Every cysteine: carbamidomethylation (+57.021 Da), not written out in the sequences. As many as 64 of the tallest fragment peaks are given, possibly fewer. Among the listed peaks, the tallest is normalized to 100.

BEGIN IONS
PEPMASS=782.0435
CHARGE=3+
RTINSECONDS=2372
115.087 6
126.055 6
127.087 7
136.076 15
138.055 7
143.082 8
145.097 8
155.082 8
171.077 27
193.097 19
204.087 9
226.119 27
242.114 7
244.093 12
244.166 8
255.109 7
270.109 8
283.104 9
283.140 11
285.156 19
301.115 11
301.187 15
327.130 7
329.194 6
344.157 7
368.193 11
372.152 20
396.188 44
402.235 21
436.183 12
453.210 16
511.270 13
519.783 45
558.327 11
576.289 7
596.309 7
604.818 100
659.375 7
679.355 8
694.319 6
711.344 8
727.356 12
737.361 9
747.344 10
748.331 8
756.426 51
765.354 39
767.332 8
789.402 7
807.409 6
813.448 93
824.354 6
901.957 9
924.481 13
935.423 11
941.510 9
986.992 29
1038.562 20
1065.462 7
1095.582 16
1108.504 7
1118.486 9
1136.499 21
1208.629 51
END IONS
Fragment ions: 244.166 (y2 +PK), 301.187 (y3 +G), 402.235 (y4 +T), 558.327 (y6 +GV), 659.375 (y7 +T), 756.426 (y8 +P), 813.448 (y9 +G), 941.510 (y10 +Q), 1038.562 (y11 +P), 519.783 (y11 2+), 1095.582 (y12 +G), 1208.629 (y13 +P(+15.99)), 604.818 (y13 2+), 789.402 (y18 2+), 901.957 (y20 2+ +PQ), 986.992 (y22 2+ +P(+15.99)G), 244.093 (b3 +GDA), 301.115 (b4 +G), 372.152 (b5 +A), 767.332 (b9), 824.354 (b10 +G), 1065.462 (b13 +PSG), 1136.499 (b14 +A), 924.481 (y10-NH3), 511.270 (y11-NH3 2+), 596.309 (y13-NH3 2+), 283.104 (b4-H2O), 1118.486 (b14-H2O), 344.157 (a5), 1108.504 (a14), 127.087 (int GP-CO), 143.082 (int P(+15.99)G-CO), 155.082 (int GP), 171.077 (int P(+15.99)G), 226.119 (int PQ), 242.114 (int GAP(+15.99)), 283.140 (int GPQ), 396.188 (int P(+15.99)GPQ), 453.210 (int P(+15.99)GPQG)
Top hit: GDAGAP(+15.99)GPQGPSGAP(+15.99)GPQGPTGVTGPK
Confidence: 0.70
Observed mass: 2343.109 Da

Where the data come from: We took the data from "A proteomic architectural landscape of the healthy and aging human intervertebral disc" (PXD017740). The sample originates from Homo sapiens. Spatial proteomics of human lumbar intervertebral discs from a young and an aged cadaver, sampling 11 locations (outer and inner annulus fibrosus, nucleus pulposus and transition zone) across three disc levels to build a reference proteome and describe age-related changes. Recorded for this sample: material: intervertebral disc; extract: 4M guanidine hydrochloride extract, tryptic peptides; fraction: high pH reversed-phase fraction 2. Proteolysis: trypsin. Instrument: Orbitrap Fusion Lumos (fragmentation by HCD).